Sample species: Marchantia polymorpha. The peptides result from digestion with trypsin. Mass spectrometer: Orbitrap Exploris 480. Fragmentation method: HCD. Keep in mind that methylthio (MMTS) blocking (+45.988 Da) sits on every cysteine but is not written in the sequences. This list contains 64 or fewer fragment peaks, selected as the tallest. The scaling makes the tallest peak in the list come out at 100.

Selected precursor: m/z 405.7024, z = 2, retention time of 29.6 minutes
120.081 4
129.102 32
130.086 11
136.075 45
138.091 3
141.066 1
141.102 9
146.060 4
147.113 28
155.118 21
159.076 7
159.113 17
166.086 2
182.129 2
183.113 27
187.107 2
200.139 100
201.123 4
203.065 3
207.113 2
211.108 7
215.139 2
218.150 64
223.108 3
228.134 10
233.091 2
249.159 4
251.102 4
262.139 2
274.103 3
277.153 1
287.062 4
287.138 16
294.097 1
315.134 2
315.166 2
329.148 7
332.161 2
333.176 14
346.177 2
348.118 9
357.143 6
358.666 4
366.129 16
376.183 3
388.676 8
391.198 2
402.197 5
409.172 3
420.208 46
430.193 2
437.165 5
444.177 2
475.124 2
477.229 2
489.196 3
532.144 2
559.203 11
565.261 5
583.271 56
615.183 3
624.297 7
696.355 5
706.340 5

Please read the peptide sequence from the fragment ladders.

For precursor m/z 405.7024 and charge 2+: neutral mass 809.390 Da.

The y ions, taken from the C-terminus, build up from water plus a proton (19.018):
y1 147.113: +128.095 = K
y2 218.150: +71.037 = A
y3 333.176: +115.026 = D
y4 420.208: +87.032 = S
y5 583.271: +163.063 = Y
y6 696.355: +113.084 = L/I
Going from the last y ion to the whole peptide (MH+): 114.04 = N

With a proton (1.007) as the starting point, the b ladder from the N-terminus reads:
b2 228.134: +227.127 = possibly A + R, or L/I + N, or Q + V (order not shown)
b3 391.198: +163.064 = Y

So the match is NLYSDAK, and its mass works out to 809.392 Da. The ladders do not distinguish L from I.

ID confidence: secure
Ion assignments: 200.139 = a2, 218.150 = y2, 583.271 = y5, 420.208 = y4, 136.075 = imm(Y), 129.102 = y1-H2O, 147.113 = y1, 366.129 = internal YSD, 333.176 = y3, 130.086 = y1-NH3, 228.134 = b2, 348.118 = internal YSD-H2O, 211.108 = b2-NH3, 402.197 = y4-H2O, 565.261 = y5-H2O, 696.355 = y6, 437.165 = internal YSDA, 251.102 = internal YS, 249.159 = internal LY-CO, 201.123 = y2-NH3, 274.103 = internal SDA, 203.065 = internal SD, 223.108 = internal YS-CO, 315.166 = y3-H2O, 391.198 = b3, 233.091 = internal YS-H2O, 277.153 = internal LY